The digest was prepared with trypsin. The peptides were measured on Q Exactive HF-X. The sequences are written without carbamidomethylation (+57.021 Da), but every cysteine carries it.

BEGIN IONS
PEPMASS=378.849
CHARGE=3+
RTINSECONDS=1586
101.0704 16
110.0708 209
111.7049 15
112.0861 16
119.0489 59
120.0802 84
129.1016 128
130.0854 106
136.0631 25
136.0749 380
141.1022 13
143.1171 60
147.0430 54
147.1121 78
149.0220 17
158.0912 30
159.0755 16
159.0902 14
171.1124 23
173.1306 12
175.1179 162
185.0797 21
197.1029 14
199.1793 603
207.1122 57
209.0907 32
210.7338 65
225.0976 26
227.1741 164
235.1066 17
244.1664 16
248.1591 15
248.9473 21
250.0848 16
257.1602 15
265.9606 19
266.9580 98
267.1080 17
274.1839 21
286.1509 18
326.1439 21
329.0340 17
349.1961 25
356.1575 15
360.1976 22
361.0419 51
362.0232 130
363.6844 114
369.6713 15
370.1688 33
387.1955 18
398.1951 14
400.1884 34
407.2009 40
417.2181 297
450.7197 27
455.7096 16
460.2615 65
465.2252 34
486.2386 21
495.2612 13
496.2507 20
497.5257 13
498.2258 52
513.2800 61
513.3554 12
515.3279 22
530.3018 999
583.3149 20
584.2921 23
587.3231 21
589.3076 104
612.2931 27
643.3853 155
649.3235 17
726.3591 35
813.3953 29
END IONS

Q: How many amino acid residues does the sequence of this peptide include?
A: Residues: 9.

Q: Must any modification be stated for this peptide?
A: No, there is none to report.

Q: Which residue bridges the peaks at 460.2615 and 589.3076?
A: Delta = 129.0461; match: glutamate (E) (residue mass 129.0426).

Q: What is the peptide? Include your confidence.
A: YASSHEWVR (prob. 0.99)

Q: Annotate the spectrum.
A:
imm. H 110.0708
imm. R-NH3 112.0861
imm. Y 136.0749
y1-NH3 158.0912
imm. W 159.0902
y1 175.1179
a2 207.1122
b2 235.1066
y2-NH3 257.1602
y2 274.1839
y4-H2O²⁺ 286.1509
y5²⁺ 363.6844
y6-H2O²⁺ 398.1951
y6²⁺ 407.2009
y7²⁺ 450.7197
y3 460.2615
y8²⁺ 486.2386
y4 589.3076
y5 726.3591
y6 813.3953

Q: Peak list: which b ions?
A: b2.

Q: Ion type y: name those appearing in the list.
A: y1, y2, y3, y4, y5, y6, y7 and y8.